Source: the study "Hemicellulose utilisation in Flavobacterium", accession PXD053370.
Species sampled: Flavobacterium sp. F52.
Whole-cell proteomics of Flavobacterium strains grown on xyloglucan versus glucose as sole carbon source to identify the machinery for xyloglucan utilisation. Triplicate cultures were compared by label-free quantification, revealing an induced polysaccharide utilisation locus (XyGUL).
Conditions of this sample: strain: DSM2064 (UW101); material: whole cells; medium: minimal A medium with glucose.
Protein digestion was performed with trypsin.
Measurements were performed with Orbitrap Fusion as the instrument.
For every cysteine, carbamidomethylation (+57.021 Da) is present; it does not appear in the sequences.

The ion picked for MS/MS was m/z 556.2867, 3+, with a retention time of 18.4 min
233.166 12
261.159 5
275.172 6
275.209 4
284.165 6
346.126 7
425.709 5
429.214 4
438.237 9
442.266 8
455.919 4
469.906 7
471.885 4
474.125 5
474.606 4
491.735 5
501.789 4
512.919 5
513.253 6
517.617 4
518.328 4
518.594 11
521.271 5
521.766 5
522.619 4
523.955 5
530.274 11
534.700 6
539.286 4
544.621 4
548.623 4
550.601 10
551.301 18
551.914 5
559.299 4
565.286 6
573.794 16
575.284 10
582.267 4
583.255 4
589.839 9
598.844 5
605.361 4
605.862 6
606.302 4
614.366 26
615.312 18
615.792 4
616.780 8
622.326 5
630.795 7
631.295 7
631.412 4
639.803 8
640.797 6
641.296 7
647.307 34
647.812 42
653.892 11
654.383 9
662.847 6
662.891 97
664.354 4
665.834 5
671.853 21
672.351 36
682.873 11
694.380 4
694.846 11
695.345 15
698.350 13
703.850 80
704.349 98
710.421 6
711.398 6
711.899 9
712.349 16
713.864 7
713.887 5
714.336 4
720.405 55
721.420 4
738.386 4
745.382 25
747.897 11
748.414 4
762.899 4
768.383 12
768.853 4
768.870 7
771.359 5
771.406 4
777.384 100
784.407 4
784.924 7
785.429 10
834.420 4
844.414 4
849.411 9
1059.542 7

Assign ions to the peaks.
{"275.172": "y(2) +QK", "438.237": "y(3) +Y", "575.284": "y(4) +H", "712.349": "y(5) +H", "849.411": "y(6) +H", "1059.542": "y(8) +PL", "530.274": "y(8)(2+)", "573.794": "y(9)(2+) +S", "647.307": "y(10)(2+) +M[Oxidation]", "703.850": "y(11)(2+) +L", "777.384": "y(12)(2+) +F", "518.594": "y(12)(3+)", "261.159": "b(2) +IF", "521.271": "b(4) +LM[Oxidation]", "615.312": "b(10)(2+)", "521.766": "y(8)-NH3(2+)", "565.286": "y(9)-NH3(2+)", "671.853": "y(11)-CH4SO(2+)", "694.846": "y(11)-H2O(2+)", "695.345": "y(11)-NH3(2+)", "745.382": "y(12)-CH4SO(2+)", "768.383": "y(12)-H2O(2+)", "768.870": "y(12)-NH3(2+)", "606.302": "b(10)-H2O(2+)", "233.166": "a(2)", "647.812": "y(10)(2+) M+1", "704.349": "y(11)(2+) M+1"}

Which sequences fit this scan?
IFLM[Oxidation]SPLHHHYQK
Chance of being right: 99%